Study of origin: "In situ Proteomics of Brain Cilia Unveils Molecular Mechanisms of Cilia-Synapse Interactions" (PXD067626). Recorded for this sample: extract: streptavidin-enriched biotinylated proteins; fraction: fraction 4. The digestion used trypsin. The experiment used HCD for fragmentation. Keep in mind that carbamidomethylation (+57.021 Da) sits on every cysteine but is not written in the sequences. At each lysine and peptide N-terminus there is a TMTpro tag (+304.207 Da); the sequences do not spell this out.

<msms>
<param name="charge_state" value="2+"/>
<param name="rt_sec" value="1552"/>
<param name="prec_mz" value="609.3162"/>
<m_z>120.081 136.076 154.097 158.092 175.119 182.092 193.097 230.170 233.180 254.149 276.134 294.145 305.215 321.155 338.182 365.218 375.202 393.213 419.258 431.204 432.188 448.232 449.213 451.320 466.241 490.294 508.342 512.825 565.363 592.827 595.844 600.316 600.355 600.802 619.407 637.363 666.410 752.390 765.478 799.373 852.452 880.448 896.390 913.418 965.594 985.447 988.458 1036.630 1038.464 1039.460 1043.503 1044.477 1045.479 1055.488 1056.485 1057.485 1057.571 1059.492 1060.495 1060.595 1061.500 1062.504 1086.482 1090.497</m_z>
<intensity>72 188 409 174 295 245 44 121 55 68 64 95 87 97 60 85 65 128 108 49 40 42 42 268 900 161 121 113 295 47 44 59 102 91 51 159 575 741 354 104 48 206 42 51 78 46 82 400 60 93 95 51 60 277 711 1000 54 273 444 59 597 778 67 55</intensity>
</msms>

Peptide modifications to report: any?
Nope.

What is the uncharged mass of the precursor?
By the relation M = (m/z − 1.00728) × 2, M is 1216.618 Da.

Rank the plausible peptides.
NAFDQYR [0.99]

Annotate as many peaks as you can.
* 120.081 = F immonium
* 136.076 = Y immonium
* 158.092 = y1-NH3
* 175.119 = y1
* 305.215 = cleaved tag
* 321.155 = y2-NH3
* 338.182 = y2
* 419.258 = b1
* 448.232 = y3-H2O
* 449.213 = y3-NH3
* 466.241 = y3
* 490.294 = b2
* 600.802 = precursor-NH3++
* 637.363 = b3
* 752.390 = b4
* 799.373 = y6
* 852.452 = a5
* 880.448 = b5
* 1043.503 = b6